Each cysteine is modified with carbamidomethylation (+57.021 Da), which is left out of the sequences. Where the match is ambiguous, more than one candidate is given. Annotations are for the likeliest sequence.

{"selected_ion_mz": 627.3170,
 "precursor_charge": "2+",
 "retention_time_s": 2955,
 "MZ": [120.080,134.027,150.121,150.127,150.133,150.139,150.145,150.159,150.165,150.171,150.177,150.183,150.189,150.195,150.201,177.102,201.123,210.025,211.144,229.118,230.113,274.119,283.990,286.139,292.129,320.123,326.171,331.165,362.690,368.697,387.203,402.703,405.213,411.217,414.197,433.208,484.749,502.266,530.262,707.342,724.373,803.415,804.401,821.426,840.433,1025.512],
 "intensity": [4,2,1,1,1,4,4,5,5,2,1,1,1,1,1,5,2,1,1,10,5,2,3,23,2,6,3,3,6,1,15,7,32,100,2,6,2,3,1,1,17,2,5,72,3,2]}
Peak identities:
immonium F	120.080
a2	201.123
b2	229.118
y2	230.113
b3	286.139
internal-DGF	320.123
y7^2	362.690
y8-NH3^2	402.703
a4	405.213
y8^2	411.217
y4	414.197
b4	433.208
y9^2	484.749
a5	502.266
b5	530.262
y7-NH3	707.342
y7	724.373
y8-H2O	803.415
y8-NH3	804.401
y8	821.426
b8	840.433
y10	1025.512
Peptide: LDGFPPGRPSPN
Conf.: near certain, 99%
Molecular formula: C56H84N16O17; Calculated monoisotopic mass: 1252.6200 Da; Cleavages seen: 6 of 11; Precursor neutral mass: 1252.619 Da; Specificity: one end was not made by the enzyme; Order not shown by the fragments: L1-D2, P6-R8, P9-S10, P11-N12

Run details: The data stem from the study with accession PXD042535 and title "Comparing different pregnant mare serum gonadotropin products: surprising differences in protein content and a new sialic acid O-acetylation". The sample material stems from Equus caballus. Digested with trypsin. Run on Q Exactive.